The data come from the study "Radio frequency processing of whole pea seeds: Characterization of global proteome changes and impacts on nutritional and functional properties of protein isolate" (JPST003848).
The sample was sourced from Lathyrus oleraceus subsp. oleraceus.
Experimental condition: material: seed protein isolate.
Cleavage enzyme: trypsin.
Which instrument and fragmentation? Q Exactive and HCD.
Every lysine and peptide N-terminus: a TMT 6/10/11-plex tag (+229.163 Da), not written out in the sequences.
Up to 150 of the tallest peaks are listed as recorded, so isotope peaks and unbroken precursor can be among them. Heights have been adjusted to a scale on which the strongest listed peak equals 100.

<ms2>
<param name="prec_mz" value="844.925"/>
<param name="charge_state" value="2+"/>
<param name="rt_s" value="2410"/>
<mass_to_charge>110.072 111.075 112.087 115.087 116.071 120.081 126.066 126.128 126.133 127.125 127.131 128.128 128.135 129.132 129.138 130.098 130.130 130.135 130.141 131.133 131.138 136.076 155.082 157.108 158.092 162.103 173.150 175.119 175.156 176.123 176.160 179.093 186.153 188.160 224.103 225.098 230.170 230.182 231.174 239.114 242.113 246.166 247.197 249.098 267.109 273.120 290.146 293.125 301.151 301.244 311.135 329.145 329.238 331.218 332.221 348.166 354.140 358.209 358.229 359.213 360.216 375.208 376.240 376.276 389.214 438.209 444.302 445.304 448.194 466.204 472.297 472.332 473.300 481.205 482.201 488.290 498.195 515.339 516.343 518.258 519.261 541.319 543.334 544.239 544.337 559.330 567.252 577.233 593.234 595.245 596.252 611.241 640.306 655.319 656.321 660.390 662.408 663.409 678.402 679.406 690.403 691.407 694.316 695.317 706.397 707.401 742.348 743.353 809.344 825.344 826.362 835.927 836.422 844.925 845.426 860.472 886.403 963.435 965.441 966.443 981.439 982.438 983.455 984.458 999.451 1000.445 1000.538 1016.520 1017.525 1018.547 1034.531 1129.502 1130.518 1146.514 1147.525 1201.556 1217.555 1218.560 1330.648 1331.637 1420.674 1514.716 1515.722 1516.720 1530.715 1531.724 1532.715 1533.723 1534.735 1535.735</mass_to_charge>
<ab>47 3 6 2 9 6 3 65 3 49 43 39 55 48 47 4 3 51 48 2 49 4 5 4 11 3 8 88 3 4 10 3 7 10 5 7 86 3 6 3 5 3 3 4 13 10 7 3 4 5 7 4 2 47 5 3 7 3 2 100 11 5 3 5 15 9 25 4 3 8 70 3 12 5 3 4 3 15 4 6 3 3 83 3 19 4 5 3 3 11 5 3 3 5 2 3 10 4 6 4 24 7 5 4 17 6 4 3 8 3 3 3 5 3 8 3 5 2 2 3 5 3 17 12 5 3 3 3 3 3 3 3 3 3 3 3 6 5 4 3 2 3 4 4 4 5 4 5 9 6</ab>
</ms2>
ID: ELAFP[Oxidation]GSSHEVDR
Estimated probability: 70%
Assigned peaks: 110.072 imm. H, 111.075 imm. H 13C, 112.087 imm. R-NH3, 120.081 imm. F, 126.128 reporter ion, 126.133 reporter ion, 127.125 reporter ion, 127.131 reporter ion, 128.128 reporter ion, 128.135 reporter ion, 129.132 reporter ion, 129.138 reporter ion, 130.130 reporter ion, 130.135 reporter ion, 130.141 reporter ion, 131.133 reporter ion, 131.138 reporter ion, 157.108 y1-H2O, 158.092 y1-NH3, 175.119 y1, 176.123 y1 13C, 225.098 internal SH, 230.170 cleaved tag, 231.174 cleaved tag 13C, 239.114 internal HE-CO, 249.098 internal HE-H2O, 267.109 internal HE, 273.120 y2-NH3, 290.146 y2, 331.218 a1, 332.221 a1 13C, 354.140 internal SHE, 359.213 b1, 360.216 b1 13C, 389.214 y3, 444.302 a2, 445.304 a2 13C, 472.297 b2, 473.300 b2 13C, 481.205 internal HEVD, 482.201 internal P[Oxidation]GSSH, 515.339 a3, 516.343 a3 13C, 518.258 y4, 519.261 y4 13C, 543.334 b3, 544.337 b3 13C, 611.241 internal P[Oxidation]GSSHE, 655.319 y5, 656.321 y5 13C, 662.408 a4, 663.409 a4 13C, 690.403 b4, 691.407 b4 13C, 742.348 y6, 743.353 y6 13C, 835.927 precursor-H2O^2, 836.422 precursor-H2O^2 13C, 844.925 precursor^2, 860.472 b6, 886.403 y8, 981.439 y9-H2O, 982.438 y9-H2O 13C, 999.451 y9, 1016.520 b8-H2O, 1017.525 b8-H2O 13C, 1034.531 b8, 1129.502 y10-NH3, 1146.514 y10, 1147.525 y10 13C, 1217.555 y11, 1218.560 y11 13C, 1330.648 y12